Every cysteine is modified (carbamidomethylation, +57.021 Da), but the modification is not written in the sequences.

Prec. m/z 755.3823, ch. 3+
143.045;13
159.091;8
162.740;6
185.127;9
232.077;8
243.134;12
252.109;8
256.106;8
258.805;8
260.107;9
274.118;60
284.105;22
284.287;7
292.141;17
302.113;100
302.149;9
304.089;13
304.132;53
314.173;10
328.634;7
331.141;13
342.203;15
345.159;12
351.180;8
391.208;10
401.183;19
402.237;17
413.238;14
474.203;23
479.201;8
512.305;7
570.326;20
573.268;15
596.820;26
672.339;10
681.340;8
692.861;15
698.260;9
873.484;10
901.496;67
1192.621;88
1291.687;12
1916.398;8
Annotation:
y4 479.201
y8 901.496
y11 +PGH 1192.621
y11++ 596.820
y12 +V 1291.687
b2 +DW 302.113
b3 +V 401.183
b2-H2O 284.105
a2 274.118
int. AL 185.127
int. LE 243.134
int. VC 260.107
int. PGH 292.141
int. ALE 314.173
int. VCA 331.141
int. LEV 342.203
int. CAL 345.159
int. VPGH 391.208
int. ALEV 413.238
int. CALE 474.203
immonium W 159.091
Putative peptide: DWVCALEVVPGHPVLLSGCR [0.90]
Calculated monoisotopic mass: 2263.1242 Da
Intensity explained: 67%
Backbone bonds with an ion: 6 of 19
Observed mass: 2263.125 Da
Order not shown by the fragments: D1-W2, C4-V8, P10-H12, P13-L16, S17-R20

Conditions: Source organism: Bos taurus. Protein digestion was performed with trypsin. The instrument was Q Exactive HF, and the fragmentation method was HCD.